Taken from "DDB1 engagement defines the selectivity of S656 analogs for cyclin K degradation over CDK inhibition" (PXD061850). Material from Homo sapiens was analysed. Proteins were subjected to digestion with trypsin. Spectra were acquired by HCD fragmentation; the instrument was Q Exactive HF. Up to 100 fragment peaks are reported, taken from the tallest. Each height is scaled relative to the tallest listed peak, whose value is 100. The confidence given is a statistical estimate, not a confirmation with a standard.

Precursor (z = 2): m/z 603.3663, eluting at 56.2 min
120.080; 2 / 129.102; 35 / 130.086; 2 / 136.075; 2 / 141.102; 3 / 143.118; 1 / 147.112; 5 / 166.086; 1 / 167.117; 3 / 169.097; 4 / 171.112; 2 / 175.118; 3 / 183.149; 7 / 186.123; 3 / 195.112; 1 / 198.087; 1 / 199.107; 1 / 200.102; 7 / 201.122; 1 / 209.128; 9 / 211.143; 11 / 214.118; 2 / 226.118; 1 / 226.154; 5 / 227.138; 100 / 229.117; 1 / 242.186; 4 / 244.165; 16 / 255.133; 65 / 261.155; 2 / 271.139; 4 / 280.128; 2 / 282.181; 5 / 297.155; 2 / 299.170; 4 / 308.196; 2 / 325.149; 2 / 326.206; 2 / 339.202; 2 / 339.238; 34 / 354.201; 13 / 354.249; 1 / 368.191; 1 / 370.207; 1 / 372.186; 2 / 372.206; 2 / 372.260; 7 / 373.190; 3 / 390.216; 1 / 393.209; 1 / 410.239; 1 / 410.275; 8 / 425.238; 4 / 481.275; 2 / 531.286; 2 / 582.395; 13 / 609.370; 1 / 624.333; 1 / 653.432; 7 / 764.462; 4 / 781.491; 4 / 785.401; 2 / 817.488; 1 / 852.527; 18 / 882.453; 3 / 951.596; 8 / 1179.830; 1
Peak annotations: {"y1": 147.112, "y2": 244.165, "y3": 372.260, "y5": 582.395, "y6": 653.432, "y7": 781.491, "y8": 852.527, "y9": 951.596, "b2": 255.133, "b3": 354.201, "b4": 425.238, "b6": 624.333, "y1-H2O": 129.102, "y1-NH3": 130.086, "y2-H2O": 226.154, "y3-H2O": 354.249, "y7-NH3": 764.462, "a2": 227.138, "a3": 326.206, "int. AP-CO": 141.102, "int. VA-CO": 143.118, "int. AP": 169.097, "int. VA": 171.112, "int. PL-CO": 183.149, "int. AQ": 200.102, "int. PL": 211.143, "int. LK": 242.186, "int. AQA": 271.139, "int. APL": 282.181, "int. QAP": 297.155, "int. VAQ": 299.170, "int. PLK": 339.238, "int. AQAP": 368.191, "int. VAQA": 370.207, "int. QAPL": 410.239, "int. APLK": 410.275}
Peptide matches:
#1 (+26)-DLVAQAPLKPK | probable
Mods: an acetaldehyde adduct on the N-terminus | Theoretical neutral mass: 1204.7180 Da | Bond coverage: 8 of 10 | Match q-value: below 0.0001 | Source protein: Metastasis-associated protein MTA2 (MTA2, O94776) | Position in protein: 523-533 | Taxon: Homo sapiens | Precursor neutral mass: 1204.718 Da | Order not fixed by the main ion series: D1-L2, P7-L8